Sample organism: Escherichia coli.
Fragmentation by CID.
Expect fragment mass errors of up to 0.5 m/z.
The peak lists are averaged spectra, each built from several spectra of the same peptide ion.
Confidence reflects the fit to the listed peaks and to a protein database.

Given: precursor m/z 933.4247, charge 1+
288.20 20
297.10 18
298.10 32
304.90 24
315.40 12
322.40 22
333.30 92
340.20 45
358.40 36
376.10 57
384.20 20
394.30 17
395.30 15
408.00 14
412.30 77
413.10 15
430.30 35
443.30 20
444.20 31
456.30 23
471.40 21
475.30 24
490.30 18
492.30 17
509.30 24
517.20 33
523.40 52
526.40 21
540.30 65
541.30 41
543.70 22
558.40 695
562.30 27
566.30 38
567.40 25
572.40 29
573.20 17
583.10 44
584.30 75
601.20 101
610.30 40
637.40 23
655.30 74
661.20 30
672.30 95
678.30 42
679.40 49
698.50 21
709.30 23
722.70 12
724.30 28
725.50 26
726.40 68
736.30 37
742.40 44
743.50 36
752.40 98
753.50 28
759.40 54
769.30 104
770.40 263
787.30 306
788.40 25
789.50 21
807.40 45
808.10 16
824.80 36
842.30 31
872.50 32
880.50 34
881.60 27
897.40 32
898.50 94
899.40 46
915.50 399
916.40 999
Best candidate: C[Carbamidomethyl]TNPQWK
Reliability: near certain
Lower-ranked matches: none
Modified residues: carbamidomethylation on C1
Elemental formula: C40H60N12O12S
Theoretical neutral mass: 932.4174 Da
Matched intensity: 53%
Bond coverage: 4 of 6
Protein match: Phosphoenolpyruvate carboxykinase (ATP) (pckA, P22259)
Order taken from the database: C1-T2, P4-Q5
Fragment ions: 333.30 y2, 558.40 y4, 601.20 b5, 672.30 y5, 769.30 b6-H2O, 787.30 b6, 788.40 b6 isotope, 915.50 parent-H2O, 916.40 parent-NH3